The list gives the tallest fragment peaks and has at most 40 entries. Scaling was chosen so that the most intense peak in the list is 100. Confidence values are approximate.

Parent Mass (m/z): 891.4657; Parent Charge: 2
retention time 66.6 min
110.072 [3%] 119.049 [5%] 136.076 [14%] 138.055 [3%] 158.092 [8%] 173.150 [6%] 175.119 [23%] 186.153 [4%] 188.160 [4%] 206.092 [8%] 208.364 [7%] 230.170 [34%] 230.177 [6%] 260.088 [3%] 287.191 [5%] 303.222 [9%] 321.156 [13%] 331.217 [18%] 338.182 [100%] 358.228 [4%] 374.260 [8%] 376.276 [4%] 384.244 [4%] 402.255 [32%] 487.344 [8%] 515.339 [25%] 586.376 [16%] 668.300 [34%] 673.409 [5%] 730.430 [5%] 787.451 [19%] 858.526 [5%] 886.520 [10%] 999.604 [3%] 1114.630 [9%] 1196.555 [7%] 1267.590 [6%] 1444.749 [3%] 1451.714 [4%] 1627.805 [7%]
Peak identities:
ion	m/z
y1 +R	175.119
y2 +Y	338.182
y6	668.300
y12	1196.555
y13 +A	1267.590
y15 +AL	1451.714
b1 +[+229.1629]-T	331.217
b2 +A	402.255
b3 +L	515.339
b4 +A	586.376
b5 +S	673.409
b6 +G	730.430
b7 +G	787.451
b8 +V	886.520
b9 +L	999.604
b10 +D	1114.630
b14	1444.749
y1-NH3	158.092
y2-NH3	321.156
b2-H2O	384.244
a1	303.222
a2	374.260
a3	487.344
a8	858.526
SGD internal	260.088
immonium Y	136.076
cleaved tag	230.170
Leading candidate: [+229.1629]-TALASGGVLDASGDYR
Probability correct: 0.99
Mods: a TMT 6/10/11-plex tag on the N-terminus
Precursor error: +0.6 ppm
Explained intensity: 86%
Protein: Beta-1,4-glucuronyltransferase 1 (B4GAT1, O43505)
Protein positions: 65-80
Protein's organism: Homo sapiens
Precursor neutral mass: 1780.917 Da
Order taken from the database: A11-D14

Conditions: Sample from Homo sapiens. Conditions of this sample: run type: fraction series; material: cells; fraction: 3. The peptides come from proteins digested with trypsin. The instrument was Q Exactive HF, and the fragmentation method was HCD.